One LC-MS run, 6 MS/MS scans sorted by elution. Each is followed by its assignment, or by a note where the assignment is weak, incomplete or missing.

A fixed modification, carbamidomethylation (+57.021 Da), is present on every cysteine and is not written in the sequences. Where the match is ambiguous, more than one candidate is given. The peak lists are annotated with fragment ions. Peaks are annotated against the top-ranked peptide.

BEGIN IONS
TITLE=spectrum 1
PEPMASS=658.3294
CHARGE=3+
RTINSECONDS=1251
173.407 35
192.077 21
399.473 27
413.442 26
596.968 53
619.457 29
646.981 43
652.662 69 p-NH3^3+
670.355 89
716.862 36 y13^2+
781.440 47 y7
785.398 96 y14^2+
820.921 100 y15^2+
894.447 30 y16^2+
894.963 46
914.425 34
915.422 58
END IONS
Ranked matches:
1) NAFAHESGIHQHGVLAER (90%)
Modifications: none
Chemical formula: C85H129N29O26
Cleavages seen: 5 of 17
Neutral mass: 1971.966 Da
Order taken from the database: N1-A2, E6-Q11, H12-R18

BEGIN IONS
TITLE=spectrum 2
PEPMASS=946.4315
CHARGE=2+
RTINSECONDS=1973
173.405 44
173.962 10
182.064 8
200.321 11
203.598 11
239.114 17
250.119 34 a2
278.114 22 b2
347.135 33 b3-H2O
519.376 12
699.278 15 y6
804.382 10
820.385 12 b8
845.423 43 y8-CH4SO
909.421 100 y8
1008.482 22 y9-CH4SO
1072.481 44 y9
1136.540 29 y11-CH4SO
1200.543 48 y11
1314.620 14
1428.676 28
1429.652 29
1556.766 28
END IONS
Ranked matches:
1) NYSVDLGAYPLGSCTM(+15.99)K (90%)
Modifications: oxidation on M16
Chemical formula: C81H126N20O28S2
Cleavages seen: 5 of 16
Neutral mass: 1890.848 Da
Order taken from the database: N1-Y2, S3-L6, G7-A8, P10-L11, G12-K17

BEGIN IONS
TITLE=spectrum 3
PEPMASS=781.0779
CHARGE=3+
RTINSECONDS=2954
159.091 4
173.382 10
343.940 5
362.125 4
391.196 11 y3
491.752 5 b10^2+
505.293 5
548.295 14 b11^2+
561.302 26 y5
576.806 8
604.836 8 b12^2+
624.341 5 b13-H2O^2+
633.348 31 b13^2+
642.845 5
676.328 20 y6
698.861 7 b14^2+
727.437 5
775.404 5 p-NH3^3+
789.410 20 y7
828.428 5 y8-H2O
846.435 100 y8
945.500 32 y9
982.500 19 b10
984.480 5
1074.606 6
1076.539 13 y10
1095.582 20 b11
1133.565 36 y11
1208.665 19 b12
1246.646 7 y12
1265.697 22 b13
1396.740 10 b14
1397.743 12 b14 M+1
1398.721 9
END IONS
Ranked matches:
1) GAGSLRPVDELLGMVGLDGLSER (90%)
Modifications: none
Chemical formula: C99H169N29O34S
Cleavages seen: 10 of 22
Neutral mass: 2340.212 Da
Order taken from the database: G1-E10, G19-L20, S21-R23

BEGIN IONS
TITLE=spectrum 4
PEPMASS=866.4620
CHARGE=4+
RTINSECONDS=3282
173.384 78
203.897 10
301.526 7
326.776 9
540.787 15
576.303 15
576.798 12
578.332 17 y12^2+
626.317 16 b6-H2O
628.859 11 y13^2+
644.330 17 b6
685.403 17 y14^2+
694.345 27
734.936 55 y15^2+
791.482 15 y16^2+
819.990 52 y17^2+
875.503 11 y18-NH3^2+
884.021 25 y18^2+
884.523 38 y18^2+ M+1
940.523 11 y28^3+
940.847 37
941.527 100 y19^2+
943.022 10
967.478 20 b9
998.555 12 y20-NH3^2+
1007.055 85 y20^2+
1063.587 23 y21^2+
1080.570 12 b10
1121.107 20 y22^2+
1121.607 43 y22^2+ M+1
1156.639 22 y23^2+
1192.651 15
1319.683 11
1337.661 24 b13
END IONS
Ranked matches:
1) VTLDNTPPELAADIMDQGIVLTGGGALLAGLDRR (90%)
Modifications: none
Chemical formula: C149H252N42O50S
Cleavages seen: 15 of 33
Neutral mass: 3461.819 Da
Order taken from the database: V1-T6, P7-E9, G23-R34

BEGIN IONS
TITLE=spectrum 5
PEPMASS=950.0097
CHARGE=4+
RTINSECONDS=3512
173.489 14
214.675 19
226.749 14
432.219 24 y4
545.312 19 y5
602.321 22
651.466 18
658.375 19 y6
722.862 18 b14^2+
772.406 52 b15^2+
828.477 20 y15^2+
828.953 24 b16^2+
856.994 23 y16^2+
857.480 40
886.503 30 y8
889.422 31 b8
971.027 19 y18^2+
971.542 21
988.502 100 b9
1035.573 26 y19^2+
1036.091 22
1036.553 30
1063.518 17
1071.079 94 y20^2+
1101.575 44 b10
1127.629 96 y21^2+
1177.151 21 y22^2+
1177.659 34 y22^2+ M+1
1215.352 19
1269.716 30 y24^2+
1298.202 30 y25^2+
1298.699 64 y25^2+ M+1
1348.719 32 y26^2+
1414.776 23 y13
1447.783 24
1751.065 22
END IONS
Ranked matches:
1) KAMLQDMAVLTGGQVIAEEVGLKLENATLDLLGEAR (90%)
Modifications: none
Chemical formula: C164H282N44O54S2
Cleavages seen: 17 of 35
Neutral mass: 3796.010 Da
Order taken from the database: K1-A8, G13-Q14, E19-V20, L22-K23, L24-T28, L29-D30, G33-R36

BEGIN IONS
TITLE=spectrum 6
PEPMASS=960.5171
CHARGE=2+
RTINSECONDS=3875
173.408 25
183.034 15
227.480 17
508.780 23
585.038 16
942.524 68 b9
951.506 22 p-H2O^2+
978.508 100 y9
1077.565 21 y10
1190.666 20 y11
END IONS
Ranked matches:
1) KATIDNSLVPVLCGSAFK (60%)
Neutral mass: 1919.020 Da

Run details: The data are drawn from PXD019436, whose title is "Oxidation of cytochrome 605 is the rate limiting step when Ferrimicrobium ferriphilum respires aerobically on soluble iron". Origin (species): Ferrimicrobium acidiphilum DSM 19497. Cells lysed in 1% SDS with sonication, reduced with TCEP, alkylated with iodoacetamide, chloroform-methanol precipitated, trypsin digested, SepPak cleaned, basic reverse phase fractionated into 12 fractions; nano C18 LC on Orbitrap Fusion, DDA HCD. Sample conditions: strain: DSM 19497; material: cells. The protease used was trypsin. Tandem mass spectra were obtained on Orbitrap Fusion by means of HCD fragmentation.